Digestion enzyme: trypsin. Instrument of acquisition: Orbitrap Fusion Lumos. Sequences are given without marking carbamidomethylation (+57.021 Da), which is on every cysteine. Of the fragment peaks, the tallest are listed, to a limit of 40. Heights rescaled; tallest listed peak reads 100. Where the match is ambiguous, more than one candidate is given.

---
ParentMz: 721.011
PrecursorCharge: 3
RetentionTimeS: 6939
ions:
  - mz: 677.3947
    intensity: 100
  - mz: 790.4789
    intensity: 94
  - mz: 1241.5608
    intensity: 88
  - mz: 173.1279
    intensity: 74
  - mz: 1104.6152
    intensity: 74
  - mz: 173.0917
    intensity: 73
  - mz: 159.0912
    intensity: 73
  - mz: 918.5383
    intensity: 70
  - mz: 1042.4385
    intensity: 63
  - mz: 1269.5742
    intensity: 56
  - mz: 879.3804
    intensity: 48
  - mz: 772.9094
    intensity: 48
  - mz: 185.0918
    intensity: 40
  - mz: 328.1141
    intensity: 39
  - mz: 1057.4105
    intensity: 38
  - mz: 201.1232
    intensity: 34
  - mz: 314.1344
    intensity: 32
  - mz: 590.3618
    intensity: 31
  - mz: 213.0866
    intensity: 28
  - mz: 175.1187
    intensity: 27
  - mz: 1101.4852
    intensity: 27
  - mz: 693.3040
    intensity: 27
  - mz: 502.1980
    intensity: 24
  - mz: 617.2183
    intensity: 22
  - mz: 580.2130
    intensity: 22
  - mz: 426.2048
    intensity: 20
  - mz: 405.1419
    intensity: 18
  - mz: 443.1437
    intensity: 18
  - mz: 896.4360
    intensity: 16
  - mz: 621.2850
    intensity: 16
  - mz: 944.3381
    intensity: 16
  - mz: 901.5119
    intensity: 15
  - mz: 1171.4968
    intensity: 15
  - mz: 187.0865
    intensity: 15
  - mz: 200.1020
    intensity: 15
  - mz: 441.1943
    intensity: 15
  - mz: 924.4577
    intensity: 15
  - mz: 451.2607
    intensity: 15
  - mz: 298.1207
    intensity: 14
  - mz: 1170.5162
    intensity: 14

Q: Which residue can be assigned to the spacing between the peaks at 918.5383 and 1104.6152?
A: A gap of 186.0769 fits tryptophan (W), residue mass 186.0793.

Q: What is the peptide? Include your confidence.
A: DPTGMDPDDIWQLSSSLKR - high, 98%

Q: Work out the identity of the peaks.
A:
677.3947 → y6
790.4789 → y7
173.1279 → LS-CO internal
1104.6152 → y9
159.0912 → W immonium
918.5383 → y8
772.9094 → y13²⁺
185.0918 → a2
328.1141 → DPD internal
1057.4105 → b10
201.1232 → LS internal
314.1344 → b3
590.3618 → y5
213.0866 → b2
175.1187 → y1
502.1980 → b5
617.2183 → b6
405.1419 → TGMD internal
443.1437 → DPDD internal
944.3381 → b9
901.5119 → y8-NH3
924.4577 → y16²⁺
451.2607 → y8-NH3²⁺

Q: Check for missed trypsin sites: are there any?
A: 1 in total, after K18.

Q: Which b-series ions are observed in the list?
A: b2, b3, b5, b6, b9 and b10.

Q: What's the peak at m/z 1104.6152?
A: The m/z 1104.6152 peak is y9, meaning the last 9 residues (WQLSSSLKR), charge 1+.